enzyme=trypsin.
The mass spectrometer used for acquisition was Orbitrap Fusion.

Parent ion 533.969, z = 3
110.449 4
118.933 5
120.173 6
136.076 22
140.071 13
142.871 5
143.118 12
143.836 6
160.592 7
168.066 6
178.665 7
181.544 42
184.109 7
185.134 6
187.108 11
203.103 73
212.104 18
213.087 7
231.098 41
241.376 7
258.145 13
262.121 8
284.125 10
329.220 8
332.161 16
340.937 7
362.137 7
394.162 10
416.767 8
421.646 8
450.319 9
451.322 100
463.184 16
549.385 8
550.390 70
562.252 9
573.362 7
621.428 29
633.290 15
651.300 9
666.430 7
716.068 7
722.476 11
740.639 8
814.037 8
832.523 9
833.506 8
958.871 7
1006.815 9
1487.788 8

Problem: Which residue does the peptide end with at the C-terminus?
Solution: K, that is, lysine.

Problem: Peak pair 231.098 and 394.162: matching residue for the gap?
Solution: Measured gap 163.064 versus residue mass 163.063: a match to tyrosine (Y).

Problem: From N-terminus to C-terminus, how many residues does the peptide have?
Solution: The peptide is 12 residues long.

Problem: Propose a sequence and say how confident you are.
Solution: TEYSVAVQTAVK(+304.21) - 99%

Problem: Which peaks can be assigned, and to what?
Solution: y1 +K(+304.21) (451.322) | y2 +V (550.390) | y3 +A (621.428) | y4 +T (722.476) | b2 +TE (231.098) | b3 +Y (394.162) | b6 +SVA (651.300) | y5-H2O (832.523) | y5-NH3 (833.506) | y5-H2O++ (416.767) | b2-H2O (213.087) | b4-H2O (463.184) | b5-H2O (562.252) | b6-H2O (633.290) | a2 (203.103) | int SV (187.108) | int SVA (258.145) | Y immonium (136.076)